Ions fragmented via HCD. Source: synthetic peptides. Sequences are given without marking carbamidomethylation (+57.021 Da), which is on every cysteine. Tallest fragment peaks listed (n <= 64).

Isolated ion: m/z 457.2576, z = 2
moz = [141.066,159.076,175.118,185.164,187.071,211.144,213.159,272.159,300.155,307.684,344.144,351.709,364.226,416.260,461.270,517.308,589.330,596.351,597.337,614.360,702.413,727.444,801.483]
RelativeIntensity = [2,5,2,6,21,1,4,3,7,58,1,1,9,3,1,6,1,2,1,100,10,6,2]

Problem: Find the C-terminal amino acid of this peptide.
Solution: It is arginine (R).

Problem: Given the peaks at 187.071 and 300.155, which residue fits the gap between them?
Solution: Gap 113.084: leucine or isoleucine (L/I), residue mass 113.084.

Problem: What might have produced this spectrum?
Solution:
1) GEIPTLQR, probability 99%

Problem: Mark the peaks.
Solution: 159.08 is a2 | 175.12 is y1 | 187.07 is b2 | 211.14 is internal-IP | 272.16 is a3 | 300.16 is b3 | 307.68 is y5++ | 364.23 is y6++ | 416.26 is y3 | 517.31 is y4 | 596.35 is y5-H2O | 597.34 is y5-NH3 | 614.36 is y5 | 727.44 is y6

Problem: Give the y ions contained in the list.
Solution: y1, y3, y4, y5 and y6.

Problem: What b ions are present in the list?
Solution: b2 and b3.

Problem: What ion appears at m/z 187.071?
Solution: m/z 187.071 is due to b2, that is, the first 2 residues (GE), charge 1+.